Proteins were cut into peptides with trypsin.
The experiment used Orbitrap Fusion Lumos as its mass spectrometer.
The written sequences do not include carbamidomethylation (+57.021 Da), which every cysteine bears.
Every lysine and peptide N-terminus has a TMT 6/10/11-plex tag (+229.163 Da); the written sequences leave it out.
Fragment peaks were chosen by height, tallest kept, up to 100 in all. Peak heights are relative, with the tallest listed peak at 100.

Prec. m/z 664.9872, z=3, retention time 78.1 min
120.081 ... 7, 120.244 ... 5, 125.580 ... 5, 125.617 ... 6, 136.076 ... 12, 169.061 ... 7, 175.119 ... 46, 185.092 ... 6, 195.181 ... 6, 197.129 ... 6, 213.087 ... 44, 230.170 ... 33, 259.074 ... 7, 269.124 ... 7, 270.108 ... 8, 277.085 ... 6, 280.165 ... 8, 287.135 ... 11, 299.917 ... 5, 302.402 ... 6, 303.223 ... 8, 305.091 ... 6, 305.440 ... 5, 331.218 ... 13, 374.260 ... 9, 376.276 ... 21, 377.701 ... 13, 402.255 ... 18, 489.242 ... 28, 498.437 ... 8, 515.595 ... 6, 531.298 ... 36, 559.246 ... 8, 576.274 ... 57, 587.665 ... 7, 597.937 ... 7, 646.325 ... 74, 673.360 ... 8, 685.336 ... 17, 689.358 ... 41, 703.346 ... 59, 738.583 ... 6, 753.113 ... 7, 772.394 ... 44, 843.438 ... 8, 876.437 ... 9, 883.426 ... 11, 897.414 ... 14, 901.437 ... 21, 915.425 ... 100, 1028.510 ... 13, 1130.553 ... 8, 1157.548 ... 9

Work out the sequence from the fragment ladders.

The precursor sits at m/z 664.9872 with charge 3+, so the neutral mass is 1991.940 Da.

y ions read from the C-terminal end; the starting point is water plus a proton (19.018):
y1 175.119: +156.101 = R
y ion 489.242: +314.123 = perhaps Q + W (order unknown)
y ion 576.274: +87.032 = S
y ion 689.358: +113.084 = L/I
The last y ion falls 1303.59 short of MH+, which corresponds to a stretch that the mass alone does not identify

b ladder as read from the N-terminus, with a proton (1.007) as the base:
b1 331.218: +330.211 = T with the terminal +229.16
b2 402.255: +71.037 = A
b3 531.298: +129.043 = E
b4 646.325: +115.027 = D
b5 703.346: +57.021 = G
b7 915.425: +212.079 = perhaps D + P (order unknown)
b8 1028.510: +113.085 = L/I
b9 1157.548: +129.038 = E

Joining the ladders at b 1157.548 and y 689.358: 147.05 = M(+15.99)

Reading, N- to C-terminus: TAEDG(212.079 Da)LEM(+15.99)LS(314.123 Da)R (unresolved stretches are given as masses). Read L as L or I.

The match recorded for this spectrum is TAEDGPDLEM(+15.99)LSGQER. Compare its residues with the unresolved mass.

Gap 212.079 -> PD (212.080)
Gap 314.123 -> GQE (314.123)
Peptide mass: 1991.931 Da (calculated).

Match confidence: 0.99
Peak assignments: 175.119 = y1 | 185.092 = PD-CO internal | 213.087 = PD internal | 230.170 = whole tag | 259.074 = EM(+15.99)-H2O internal | 270.108 = DGP internal | 277.085 = EM(+15.99) internal | 287.135 = y2-NH3 | 303.223 = a1 | 331.218 = b1 | 374.260 = a2 | 402.255 = b2 | 489.242 = y4 | 531.298 = b3 | 559.246 = y5-NH3 | 576.274 = y5 | 646.325 = b4 | 685.336 = b5-H2O | 689.358 = y6 | 703.346 = b5 | 772.394 = y7-CH4SO | 897.414 = b7-H2O | 901.437 = y8-CH4SO | 915.425 = b7 | 1028.510 = b8 | 1157.548 = b9